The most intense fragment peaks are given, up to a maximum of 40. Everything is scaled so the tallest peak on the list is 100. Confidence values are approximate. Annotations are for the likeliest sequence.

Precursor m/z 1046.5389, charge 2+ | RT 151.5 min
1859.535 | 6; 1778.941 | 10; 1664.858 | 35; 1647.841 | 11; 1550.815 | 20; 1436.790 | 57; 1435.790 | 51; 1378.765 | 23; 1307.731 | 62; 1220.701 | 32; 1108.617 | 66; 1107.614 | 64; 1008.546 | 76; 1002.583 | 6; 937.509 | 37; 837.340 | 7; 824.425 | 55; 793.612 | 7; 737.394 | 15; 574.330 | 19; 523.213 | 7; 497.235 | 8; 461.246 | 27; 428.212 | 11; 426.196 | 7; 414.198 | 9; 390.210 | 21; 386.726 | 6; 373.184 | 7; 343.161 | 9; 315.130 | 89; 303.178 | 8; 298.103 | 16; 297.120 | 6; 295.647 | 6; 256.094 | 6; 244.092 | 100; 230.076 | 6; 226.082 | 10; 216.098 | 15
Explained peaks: 216.10 a2; 226.08 b2-H2O; 230.08 internal ND; 244.09 b2; 297.12 b3-H2O; 298.10 b3-NH3; 303.18 y2; 315.13 b3; 343.16 internal LND; 373.18 y3-NH3; 390.21 y3; 414.20 internal ALND; 428.21 b4; 461.25 y4; 574.33 y5; 737.39 y6; 824.43 y7; 937.51 y8; 1008.55 y9; 1107.61 y10; 1108.62 y10 13C; 1220.70 y11; 1307.73 y12; 1378.77 y13; 1435.79 y14; 1436.79 y14 13C; 1550.82 y15; 1647.84 y16-NH3; 1664.86 y16
Candidate: NEALNDGASIVALSYIASQR [0.99]
Modified residues: none
Calculated monoisotopic mass: 2091.0596 Da
Precursor mass error: +1.7 ppm
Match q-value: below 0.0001
Measured neutral mass: 2091.063 Da
Residues the ladder does not order: N1-E2, Q19-R20

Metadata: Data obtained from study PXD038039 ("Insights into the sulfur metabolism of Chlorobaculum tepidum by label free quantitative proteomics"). Organism of origin: Chlorobaculum tepidum TLS. Sample conditions: material: whole cell lysate; time: 20 hours post incubation. The proteins were cleaved with trypsin. MS2 fragmentation method: HCD.